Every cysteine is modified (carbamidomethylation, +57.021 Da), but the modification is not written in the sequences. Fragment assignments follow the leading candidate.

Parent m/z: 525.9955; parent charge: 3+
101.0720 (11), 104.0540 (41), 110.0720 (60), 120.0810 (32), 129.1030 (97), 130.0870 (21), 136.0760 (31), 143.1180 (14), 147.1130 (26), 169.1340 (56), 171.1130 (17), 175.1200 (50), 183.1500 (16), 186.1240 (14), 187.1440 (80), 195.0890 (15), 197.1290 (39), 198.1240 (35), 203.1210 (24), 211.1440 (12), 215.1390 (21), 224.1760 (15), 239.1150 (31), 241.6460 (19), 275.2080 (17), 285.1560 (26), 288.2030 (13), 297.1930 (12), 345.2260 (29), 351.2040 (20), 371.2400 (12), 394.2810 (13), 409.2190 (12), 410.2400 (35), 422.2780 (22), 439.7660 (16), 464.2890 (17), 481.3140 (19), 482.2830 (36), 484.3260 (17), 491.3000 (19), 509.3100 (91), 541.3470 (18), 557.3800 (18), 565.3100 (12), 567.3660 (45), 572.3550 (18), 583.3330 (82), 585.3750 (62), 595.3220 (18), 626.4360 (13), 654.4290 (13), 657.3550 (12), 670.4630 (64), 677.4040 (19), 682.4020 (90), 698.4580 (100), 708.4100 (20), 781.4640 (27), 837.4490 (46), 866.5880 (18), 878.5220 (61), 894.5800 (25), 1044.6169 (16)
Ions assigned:
ion	m/z
y1	175.12
y3	345.23
y4	482.28
y4++	241.65
y5	583.33
y6	682.40
y7	781.46
y8	878.52
y8++	439.77
b3	371.24
b3++	186.12
b4	484.33
b5	585.38
b6	698.46
b8	894.58
b5-H2O	567.37
a5	557.38
a6	670.46
a8	866.59
int. VTHA	409.22
Imm-H	110.07
Peptide call: RITLTLPVVTHAVR
ID confidence: firm
PTMs: none; Chemical formula: C71H126N22O18; Precursor error: +1.7 ppm; Share of listed intensity explained: 43%; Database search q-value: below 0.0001; Source protein: 6-phosphogluconolactonase (ppm-1, Q7RYP0); Stretches of unproven order: R1-T3, A12-V13

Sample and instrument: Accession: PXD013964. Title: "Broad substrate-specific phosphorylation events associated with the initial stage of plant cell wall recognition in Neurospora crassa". The sample originates from Neurospora crassa. Recorded for this sample: strain: FGSC 2489; genotype: wild type; medium: Vogel's salts, pre-grown on 2% sucrose; treatment: D-xylose; dose: 2 mM; time: 2 minute. Proteolysis: trypsin. The mass spectrometer was Q Exactive.